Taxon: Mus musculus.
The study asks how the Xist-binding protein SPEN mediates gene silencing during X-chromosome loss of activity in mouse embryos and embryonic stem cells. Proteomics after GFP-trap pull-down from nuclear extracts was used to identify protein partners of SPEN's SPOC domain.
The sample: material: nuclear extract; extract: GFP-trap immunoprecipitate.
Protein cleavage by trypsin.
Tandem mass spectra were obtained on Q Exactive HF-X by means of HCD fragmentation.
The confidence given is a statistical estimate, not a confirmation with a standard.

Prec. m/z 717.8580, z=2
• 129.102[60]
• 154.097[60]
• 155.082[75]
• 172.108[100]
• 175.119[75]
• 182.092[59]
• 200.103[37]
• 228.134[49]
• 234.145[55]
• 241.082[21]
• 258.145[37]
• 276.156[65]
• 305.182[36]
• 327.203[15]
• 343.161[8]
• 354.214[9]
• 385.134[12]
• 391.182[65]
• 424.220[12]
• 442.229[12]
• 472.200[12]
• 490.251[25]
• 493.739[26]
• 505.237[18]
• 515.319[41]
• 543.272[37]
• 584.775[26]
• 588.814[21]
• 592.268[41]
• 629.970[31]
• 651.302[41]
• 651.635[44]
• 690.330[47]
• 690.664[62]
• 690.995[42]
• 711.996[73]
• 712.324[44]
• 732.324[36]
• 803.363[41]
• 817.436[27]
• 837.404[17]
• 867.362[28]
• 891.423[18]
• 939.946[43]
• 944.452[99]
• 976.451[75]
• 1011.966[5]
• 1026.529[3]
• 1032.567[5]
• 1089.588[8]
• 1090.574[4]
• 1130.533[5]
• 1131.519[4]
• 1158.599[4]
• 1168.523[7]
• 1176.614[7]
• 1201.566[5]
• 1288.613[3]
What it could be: {"(ac)-SESGSKSSQPLASK": "good"}
Modifications: acetylation on the N-terminus | Molecular formula: C58H99N17O25 | Calculated mass: 1433.6998 Da | Precursor mass error: +1.1 ppm | Matched intensity: 16% | Cleavages seen: 7 of 13 | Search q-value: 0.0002 | Observed mass: 1433.701 Da
Assignments:
129.102 → y1-H2O
234.145 → y2
241.082 → b2-H2O
305.182 → y3
385.134 → b4-H2O
515.319 → y5
588.814 → y12 2+
817.436 → y8
1032.567 → y10
1089.588 → y11
1130.533 → b11
1176.614 → y12
1201.566 → b12